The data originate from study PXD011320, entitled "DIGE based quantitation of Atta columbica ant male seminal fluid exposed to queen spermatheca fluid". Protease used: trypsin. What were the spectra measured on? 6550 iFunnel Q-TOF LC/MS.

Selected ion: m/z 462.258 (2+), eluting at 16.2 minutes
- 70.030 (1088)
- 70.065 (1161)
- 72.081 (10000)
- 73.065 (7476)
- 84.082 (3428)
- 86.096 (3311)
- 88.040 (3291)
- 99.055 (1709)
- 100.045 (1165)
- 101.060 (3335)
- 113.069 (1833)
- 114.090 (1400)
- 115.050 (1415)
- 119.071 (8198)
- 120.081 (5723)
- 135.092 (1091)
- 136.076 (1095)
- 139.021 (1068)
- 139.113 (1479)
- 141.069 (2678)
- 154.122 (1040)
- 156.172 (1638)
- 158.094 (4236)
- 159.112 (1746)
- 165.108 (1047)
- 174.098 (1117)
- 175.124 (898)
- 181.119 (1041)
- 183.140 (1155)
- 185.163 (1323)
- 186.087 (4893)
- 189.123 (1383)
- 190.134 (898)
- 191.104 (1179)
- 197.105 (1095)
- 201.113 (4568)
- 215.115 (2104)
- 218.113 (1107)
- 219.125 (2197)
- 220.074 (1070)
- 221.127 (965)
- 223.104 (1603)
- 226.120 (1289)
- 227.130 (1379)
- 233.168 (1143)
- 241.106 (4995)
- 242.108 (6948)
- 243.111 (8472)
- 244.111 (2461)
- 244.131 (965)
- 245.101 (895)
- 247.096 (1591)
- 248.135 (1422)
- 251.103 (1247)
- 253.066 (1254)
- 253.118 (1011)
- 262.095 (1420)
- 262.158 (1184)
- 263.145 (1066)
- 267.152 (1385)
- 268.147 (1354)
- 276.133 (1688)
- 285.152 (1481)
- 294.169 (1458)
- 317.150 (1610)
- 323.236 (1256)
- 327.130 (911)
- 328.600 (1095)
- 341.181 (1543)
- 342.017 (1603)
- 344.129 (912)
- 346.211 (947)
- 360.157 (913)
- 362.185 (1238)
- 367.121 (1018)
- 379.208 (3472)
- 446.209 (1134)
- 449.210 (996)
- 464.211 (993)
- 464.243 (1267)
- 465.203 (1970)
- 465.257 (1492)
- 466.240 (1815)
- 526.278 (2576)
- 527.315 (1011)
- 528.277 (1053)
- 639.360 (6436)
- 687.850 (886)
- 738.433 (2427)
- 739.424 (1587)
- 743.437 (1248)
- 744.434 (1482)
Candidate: NAVLFFGR
Chance of being right: 95%
Runners-up: -
Formula: C44H66N12O10 | Theoretical neutral mass: 922.5025 Da | Matched intensity: 26% | Observed mass: 922.501 Da | Order not shown by the fragments: N1-A2, F6-R8
Peak assignments:
m/z 72.081: immonium V
m/z 86.096: immonium L/I
m/z 120.081: immonium F
m/z 158.094: a2
m/z 186.087: b2
m/z 215.115: y2-NH3
m/z 285.152: b3
m/z 362.185: y3-NH3
m/z 379.208: y3
m/z 526.278: y4
m/z 528.277: b5-NH3
m/z 639.360: y5
m/z 738.433: y6